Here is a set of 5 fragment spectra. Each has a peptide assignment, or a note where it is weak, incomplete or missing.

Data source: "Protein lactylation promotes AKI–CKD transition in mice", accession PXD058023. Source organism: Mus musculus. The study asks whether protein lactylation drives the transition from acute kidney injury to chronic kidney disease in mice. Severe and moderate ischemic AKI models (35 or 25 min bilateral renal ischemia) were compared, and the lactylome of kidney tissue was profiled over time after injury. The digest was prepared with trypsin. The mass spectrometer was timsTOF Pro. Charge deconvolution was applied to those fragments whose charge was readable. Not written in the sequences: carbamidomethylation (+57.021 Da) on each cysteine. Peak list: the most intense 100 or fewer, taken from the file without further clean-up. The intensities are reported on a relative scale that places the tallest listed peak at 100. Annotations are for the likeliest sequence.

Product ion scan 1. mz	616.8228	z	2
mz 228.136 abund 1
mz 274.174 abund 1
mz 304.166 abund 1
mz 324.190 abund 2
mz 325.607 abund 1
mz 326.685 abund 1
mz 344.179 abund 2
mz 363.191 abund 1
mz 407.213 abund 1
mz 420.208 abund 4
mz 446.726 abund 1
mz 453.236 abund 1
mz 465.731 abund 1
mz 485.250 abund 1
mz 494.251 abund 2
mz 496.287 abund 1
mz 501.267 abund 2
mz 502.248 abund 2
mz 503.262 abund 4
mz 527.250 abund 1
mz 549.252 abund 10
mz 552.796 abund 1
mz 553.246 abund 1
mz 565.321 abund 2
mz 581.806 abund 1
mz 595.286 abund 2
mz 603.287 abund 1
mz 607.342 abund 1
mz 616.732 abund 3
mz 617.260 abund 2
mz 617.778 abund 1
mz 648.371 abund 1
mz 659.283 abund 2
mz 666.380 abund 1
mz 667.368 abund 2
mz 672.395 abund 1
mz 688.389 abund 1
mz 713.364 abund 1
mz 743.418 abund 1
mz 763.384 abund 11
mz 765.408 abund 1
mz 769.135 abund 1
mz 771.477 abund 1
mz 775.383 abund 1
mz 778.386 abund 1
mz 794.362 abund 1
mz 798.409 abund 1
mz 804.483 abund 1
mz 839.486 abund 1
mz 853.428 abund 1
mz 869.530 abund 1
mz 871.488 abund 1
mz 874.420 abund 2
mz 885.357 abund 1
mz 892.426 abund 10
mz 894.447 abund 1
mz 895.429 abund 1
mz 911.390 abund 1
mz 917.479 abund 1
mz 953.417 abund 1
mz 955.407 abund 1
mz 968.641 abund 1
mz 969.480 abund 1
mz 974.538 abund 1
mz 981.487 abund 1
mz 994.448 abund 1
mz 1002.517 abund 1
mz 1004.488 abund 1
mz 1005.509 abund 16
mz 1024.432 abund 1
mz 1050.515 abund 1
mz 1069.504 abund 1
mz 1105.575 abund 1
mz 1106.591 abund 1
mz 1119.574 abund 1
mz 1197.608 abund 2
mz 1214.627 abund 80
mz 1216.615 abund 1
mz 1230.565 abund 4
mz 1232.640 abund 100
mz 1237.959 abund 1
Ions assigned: 228.136: b2, 324.190: b3-NH3, 363.191: y3, 420.208: y4, 453.236: b4-NH3, 494.251: y8-H2O^2, 503.262: y8^2, 549.252: y5, 552.796: y9^2, 666.380: b5-H2O, 667.368: b5-NH3, 763.384: y6, 853.428: b7-NH3, 874.420: y7-H2O, 892.426: y7, 981.487: b8-H2O, 1005.509: y8, 1069.504: b9-NH3, 1232.640: parent
Proposed peptide: QVLEK(+86.04)EGESK (prob. 90%)
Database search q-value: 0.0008 | Measured neutral mass: 1231.631 Da | Stretches of unproven order: E8-K10

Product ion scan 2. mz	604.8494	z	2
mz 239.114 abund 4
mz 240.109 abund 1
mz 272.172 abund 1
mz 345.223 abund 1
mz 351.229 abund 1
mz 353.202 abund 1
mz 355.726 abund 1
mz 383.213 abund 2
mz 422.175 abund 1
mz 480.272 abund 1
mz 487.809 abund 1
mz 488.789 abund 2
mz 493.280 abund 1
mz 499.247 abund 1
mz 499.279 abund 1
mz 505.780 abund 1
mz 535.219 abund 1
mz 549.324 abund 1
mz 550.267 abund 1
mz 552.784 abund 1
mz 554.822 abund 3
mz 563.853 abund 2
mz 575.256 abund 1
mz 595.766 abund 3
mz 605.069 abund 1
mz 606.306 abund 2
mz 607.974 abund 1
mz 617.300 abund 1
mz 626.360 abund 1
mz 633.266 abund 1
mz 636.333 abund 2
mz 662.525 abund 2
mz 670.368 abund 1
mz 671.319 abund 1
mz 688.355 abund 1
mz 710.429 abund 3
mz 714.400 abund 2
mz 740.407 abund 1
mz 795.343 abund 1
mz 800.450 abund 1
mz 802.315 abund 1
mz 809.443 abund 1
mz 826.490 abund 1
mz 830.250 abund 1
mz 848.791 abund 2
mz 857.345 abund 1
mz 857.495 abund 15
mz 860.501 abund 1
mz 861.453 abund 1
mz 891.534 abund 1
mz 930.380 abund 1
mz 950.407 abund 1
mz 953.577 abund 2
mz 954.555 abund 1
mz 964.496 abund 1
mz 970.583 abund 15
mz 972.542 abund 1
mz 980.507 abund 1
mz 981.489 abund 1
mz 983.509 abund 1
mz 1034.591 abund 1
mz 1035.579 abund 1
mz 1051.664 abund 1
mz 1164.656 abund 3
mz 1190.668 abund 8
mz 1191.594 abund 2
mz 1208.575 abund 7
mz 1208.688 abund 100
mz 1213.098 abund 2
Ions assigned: 239.114: b2, 383.213: y3, 710.429: y5, 857.495: y6, 970.583: y7, 1208.688: parent
Proposed peptide: THIFK(+86.04)IHAR (prob. 85%); else something else (prob. 15%)
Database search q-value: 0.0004 | Measured neutral mass: 1207.684 Da | Stretches of unproven order: T1-H2, K5-I6, H7-R9

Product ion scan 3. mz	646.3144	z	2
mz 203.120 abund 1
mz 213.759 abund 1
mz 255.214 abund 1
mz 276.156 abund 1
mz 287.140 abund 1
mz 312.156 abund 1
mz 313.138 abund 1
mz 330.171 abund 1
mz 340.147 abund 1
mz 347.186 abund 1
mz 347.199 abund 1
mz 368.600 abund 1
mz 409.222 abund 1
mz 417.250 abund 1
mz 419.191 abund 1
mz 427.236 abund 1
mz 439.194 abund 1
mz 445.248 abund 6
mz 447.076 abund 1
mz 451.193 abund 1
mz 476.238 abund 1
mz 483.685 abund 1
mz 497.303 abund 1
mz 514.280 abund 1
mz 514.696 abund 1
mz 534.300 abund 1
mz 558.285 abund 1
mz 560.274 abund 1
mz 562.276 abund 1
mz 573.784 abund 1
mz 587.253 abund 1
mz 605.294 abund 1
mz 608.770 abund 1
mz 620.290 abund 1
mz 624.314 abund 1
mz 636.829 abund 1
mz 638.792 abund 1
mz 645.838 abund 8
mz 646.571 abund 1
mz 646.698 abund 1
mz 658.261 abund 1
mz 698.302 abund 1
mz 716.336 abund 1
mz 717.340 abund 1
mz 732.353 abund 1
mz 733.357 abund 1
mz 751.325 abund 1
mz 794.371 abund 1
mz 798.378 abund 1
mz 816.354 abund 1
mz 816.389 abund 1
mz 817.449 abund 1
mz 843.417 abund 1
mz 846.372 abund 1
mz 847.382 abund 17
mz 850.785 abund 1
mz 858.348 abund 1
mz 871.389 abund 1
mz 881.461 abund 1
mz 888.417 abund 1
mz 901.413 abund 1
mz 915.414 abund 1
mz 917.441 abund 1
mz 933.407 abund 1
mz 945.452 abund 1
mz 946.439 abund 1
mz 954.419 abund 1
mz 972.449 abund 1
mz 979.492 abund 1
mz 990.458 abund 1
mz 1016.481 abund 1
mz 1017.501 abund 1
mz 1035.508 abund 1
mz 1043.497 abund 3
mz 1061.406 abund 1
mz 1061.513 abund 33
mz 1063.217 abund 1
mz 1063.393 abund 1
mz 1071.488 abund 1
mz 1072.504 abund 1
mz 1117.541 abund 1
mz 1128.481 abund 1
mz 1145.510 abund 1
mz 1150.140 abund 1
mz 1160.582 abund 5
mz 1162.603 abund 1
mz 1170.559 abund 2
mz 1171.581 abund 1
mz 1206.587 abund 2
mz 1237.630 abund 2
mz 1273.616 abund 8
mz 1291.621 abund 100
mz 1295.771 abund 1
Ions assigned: 203.120: a2, 276.156: y2, 330.171: y3-NH3, 417.250: a3, 427.236: b3-H2O, 445.248: b3, 476.238: y4, 560.274: b4, 732.353: y6, 798.378: b6-H2O, 816.389: b6, 847.382: y7, 1016.481: b8, 1043.497: y8-H2O, 1061.513: y8, 1128.481: b9-NH3, 1145.510: b9, 1160.582: y9, 1291.621: parent
Proposed peptide: MVK(+86.04)DQQEAEK (prob. 40%); else something else (prob. 60%)
Measured neutral mass: 1290.614 Da

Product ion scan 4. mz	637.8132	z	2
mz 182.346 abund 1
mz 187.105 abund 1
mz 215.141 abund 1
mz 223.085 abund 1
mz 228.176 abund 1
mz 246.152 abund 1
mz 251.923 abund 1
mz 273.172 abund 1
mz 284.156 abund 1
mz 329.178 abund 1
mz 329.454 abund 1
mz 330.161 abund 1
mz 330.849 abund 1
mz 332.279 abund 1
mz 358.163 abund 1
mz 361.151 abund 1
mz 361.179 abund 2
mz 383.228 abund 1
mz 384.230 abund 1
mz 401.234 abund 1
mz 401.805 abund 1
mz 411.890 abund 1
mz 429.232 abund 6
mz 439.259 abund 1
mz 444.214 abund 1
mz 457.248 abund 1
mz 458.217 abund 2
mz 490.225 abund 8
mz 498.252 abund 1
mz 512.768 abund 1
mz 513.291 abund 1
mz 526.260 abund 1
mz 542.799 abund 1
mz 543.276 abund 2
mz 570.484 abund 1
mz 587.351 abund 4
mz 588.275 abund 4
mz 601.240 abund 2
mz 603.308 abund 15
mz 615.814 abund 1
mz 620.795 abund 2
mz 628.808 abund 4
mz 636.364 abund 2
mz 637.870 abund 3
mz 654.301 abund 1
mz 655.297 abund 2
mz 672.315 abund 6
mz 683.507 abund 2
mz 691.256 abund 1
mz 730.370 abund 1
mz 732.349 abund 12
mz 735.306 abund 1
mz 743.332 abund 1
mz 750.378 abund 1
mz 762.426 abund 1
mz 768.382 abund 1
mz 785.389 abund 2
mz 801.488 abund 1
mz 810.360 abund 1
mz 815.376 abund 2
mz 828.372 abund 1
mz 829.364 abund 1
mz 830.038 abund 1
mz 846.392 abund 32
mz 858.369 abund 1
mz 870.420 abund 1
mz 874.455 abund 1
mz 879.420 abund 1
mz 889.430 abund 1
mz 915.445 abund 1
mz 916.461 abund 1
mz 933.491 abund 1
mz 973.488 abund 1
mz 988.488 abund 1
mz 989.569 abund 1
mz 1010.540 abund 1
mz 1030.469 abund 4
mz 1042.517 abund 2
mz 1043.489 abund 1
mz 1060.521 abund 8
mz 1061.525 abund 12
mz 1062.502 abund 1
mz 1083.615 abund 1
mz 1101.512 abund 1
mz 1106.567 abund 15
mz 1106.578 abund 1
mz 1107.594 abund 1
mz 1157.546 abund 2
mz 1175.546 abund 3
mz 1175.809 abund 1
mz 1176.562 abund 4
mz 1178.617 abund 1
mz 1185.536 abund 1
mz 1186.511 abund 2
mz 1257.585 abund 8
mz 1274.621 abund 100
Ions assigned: 187.105: a2, 246.152: y2, 358.163: y6-NH3^2, 361.179: y3, 401.234: a3, 429.232: b3, 490.225: y4, 543.276: b4, 588.275: y9^2, 603.308: y5, 628.808: parent-H2O^2, 654.301: b5-H2O, 655.297: b5-NH3, 672.315: b5, 732.349: y6, 768.382: b6-NH3, 785.389: b6, 828.372: y7-H2O, 829.364: y7-NH3, 846.392: y7, 1042.517: y8-H2O, 1043.489: y8-NH3, 1060.521: y8, 1157.546: y9-H2O, 1175.546: y9, 1274.621: parent
Proposed peptide: VDK(+86.04)NEIEDAR (prob. 90%)
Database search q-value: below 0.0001 | Measured neutral mass: 1273.612 Da | Stretches of unproven order: A9-R10

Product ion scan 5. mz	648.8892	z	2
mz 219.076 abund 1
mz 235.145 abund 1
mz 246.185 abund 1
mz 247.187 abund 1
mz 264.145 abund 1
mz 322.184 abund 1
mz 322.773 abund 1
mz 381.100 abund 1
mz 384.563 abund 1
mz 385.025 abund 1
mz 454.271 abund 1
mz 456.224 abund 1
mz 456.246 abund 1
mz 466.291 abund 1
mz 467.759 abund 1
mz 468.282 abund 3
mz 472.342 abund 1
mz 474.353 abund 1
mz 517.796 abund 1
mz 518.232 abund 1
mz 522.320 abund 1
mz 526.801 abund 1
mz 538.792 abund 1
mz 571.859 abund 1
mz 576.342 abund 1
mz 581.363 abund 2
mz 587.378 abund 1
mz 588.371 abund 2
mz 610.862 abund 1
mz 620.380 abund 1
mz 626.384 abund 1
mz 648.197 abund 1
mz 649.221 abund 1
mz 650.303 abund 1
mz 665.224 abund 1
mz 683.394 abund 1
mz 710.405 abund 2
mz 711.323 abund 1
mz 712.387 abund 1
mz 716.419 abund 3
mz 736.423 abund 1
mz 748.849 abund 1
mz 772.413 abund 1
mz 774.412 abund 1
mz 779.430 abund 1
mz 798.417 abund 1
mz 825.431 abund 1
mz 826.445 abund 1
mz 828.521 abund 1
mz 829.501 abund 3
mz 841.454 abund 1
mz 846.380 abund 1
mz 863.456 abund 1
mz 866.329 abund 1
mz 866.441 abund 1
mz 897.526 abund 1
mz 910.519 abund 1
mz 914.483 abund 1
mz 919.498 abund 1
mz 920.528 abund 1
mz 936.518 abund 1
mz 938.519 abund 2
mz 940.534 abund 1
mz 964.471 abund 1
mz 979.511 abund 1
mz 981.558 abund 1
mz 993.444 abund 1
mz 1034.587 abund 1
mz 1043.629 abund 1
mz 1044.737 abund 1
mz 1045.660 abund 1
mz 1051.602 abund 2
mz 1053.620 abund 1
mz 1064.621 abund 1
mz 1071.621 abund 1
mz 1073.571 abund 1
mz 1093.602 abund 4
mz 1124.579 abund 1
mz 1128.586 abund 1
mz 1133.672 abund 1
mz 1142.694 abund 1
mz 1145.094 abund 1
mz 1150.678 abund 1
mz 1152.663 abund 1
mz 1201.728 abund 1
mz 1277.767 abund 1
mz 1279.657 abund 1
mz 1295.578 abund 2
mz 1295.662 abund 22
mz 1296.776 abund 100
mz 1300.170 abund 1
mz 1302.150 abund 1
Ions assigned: 246.185: y2, 472.342: y4, 517.796: b9-NH3^2, 587.378: y5, 710.405: b6, 825.431: b7, 910.519: a8, 938.519: b8, 1034.587: b9-NH3, 1051.602: b9, 1150.678: b10, 1296.776: parent
Proposed peptide: LDAPK(+86.04)VDLLVK (prob. 30%); else something else (prob. 70%)
Measured neutral mass: 1295.764 Da